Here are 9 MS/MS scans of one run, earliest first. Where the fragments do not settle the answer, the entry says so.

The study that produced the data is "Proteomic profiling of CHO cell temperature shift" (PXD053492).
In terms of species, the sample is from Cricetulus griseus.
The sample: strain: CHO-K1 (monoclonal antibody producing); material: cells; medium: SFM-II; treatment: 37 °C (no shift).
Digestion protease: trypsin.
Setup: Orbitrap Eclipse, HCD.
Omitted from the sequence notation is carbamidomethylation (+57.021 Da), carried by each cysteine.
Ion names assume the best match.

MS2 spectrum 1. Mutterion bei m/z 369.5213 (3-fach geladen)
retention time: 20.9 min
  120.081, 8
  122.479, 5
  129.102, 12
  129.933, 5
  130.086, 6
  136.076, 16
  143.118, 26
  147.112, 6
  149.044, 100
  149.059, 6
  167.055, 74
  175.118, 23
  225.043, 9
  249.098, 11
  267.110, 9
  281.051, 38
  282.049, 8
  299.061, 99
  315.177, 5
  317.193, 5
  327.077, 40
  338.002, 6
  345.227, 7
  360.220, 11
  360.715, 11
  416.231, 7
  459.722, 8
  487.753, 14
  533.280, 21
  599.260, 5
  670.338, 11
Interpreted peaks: no ion series assigned
Top hit: no peptide assigned
Measured neutral mass: 1105.542 Da

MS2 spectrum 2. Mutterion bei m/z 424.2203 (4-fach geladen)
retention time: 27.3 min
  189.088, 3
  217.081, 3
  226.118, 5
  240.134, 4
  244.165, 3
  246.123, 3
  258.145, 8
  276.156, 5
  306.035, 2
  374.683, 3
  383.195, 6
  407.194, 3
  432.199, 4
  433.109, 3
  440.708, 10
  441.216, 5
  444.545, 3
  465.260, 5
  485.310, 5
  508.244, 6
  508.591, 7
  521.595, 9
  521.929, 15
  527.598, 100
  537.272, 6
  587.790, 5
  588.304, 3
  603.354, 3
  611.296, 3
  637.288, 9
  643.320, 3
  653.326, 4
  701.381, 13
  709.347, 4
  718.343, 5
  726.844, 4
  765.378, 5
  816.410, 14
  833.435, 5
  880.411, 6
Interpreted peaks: no ion series assigned
Top hit: no peptide assigned
Measured neutral mass: 1692.852 Da

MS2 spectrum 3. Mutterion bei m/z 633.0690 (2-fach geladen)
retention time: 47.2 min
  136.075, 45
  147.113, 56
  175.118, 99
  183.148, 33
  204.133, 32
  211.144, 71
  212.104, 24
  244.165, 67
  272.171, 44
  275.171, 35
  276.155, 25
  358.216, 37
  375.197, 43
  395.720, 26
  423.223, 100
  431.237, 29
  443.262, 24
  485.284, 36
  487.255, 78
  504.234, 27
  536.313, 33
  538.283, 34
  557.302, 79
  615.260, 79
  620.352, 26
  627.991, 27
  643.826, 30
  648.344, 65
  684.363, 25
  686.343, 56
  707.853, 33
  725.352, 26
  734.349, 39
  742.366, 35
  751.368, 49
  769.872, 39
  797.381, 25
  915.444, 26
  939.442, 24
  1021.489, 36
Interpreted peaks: no ion series assigned
Top hit: no peptide assigned
Measured neutral mass: 1264.123 Da
Several fragments fit a peptide of similar m/z: TEGHEEKPLPPAQSLTQEGGPAAGK [z=4] - y1+ 147.11, y2+ 204.13, y3+ 275.17, y5+ 443.26, y7+ 557.30, y8+ 686.34, b9+ 1021.49

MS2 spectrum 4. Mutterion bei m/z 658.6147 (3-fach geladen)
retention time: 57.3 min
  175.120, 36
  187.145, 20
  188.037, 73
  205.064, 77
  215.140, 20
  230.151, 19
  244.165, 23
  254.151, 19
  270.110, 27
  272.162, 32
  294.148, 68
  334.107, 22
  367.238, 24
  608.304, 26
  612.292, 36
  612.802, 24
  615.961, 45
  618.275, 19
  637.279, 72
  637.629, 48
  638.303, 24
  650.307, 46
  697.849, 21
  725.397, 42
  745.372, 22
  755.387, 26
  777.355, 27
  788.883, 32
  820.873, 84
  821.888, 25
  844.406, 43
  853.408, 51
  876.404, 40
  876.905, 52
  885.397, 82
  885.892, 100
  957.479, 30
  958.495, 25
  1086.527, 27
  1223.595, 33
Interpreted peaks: no ion series assigned
Top hit: no confident match
Measured neutral mass: 1972.822 Da

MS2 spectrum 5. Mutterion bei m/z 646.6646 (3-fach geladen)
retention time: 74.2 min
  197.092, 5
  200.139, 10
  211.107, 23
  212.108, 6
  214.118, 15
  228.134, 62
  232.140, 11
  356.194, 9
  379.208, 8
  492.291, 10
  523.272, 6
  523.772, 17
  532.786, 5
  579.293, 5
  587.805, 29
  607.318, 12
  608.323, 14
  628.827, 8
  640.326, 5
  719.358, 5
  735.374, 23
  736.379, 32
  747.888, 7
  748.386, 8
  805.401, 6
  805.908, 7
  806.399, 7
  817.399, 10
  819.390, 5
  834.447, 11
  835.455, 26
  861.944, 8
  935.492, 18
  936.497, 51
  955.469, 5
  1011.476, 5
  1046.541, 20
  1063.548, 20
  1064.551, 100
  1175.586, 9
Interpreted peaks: no ion series assigned
Top hit: unknown
Measured neutral mass: 1936.972 Da
Several fragments fit a peptide of similar m/z: VQQTVQDLFGR [z=2] - b2+ 228.13, y2+ 232.14, b3+ 356.19, y3+ 379.21, y4+ 492.29, y5+ 607.32, y6+ 735.37, y7+ 834.45, y8+ 935.49, y9+ 1063.55

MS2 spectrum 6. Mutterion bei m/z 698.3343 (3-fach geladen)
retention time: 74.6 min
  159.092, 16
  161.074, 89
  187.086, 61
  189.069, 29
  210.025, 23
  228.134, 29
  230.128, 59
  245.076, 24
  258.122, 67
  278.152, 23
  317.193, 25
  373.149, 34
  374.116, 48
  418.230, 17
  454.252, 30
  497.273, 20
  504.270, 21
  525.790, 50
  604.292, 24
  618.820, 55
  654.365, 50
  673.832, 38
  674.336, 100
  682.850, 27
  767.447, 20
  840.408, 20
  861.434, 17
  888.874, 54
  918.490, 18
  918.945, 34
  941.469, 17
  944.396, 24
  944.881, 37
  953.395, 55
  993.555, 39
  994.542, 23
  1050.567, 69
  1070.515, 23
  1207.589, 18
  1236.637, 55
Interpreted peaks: no ion series assigned
Top hit: no confident match
Measured neutral mass: 2091.981 Da

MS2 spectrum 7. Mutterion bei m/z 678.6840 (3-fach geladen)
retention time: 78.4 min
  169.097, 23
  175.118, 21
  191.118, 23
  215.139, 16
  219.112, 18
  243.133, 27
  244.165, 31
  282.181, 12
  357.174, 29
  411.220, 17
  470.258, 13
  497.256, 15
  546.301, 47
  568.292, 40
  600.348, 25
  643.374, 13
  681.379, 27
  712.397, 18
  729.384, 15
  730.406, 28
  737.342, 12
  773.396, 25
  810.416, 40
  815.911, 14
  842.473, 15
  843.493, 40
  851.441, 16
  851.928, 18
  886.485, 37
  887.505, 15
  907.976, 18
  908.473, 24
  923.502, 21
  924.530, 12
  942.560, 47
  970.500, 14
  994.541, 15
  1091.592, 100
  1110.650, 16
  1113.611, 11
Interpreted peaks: no ion series assigned
Top hit: no confident match
Measured neutral mass: 2033.030 Da
Several fragments fit a peptide of similar m/z: KISSVQSIVPALEIANAHR [z=3] - y1+ 175.12, y4+ 497.26, y5+ 568.29, b6+ 643.37, y6+ 681.38, b7+ 730.41, y7+ 810.42, b8+ 843.49, y8+ 923.50, b9+ 942.56, y9+ 994.54, y10+ 1091.59, b11+ 1110.65

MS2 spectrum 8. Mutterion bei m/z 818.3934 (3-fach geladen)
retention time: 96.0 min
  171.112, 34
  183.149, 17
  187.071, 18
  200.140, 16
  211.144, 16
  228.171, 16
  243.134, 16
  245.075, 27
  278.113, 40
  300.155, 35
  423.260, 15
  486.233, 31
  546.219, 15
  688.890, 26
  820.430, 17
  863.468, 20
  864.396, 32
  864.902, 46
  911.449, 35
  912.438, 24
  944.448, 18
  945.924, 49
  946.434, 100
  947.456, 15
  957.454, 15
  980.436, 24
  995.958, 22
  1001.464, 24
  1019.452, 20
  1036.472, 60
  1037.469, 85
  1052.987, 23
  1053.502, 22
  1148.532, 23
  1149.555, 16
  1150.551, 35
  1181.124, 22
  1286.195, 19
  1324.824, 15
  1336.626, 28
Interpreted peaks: no ion series assigned
Top hit: no peptide assigned
Measured neutral mass: 2452.158 Da

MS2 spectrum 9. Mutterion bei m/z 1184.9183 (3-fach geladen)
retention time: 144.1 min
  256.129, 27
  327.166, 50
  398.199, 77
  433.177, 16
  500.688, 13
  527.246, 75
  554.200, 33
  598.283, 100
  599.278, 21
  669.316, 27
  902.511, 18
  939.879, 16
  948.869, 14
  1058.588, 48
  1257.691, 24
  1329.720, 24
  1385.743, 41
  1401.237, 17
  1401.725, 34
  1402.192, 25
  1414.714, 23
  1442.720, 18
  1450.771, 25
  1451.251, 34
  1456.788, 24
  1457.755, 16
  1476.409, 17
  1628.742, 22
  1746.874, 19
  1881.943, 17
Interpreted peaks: no ion series assigned
Top hit: unknown
Measured neutral mass: 3551.733 Da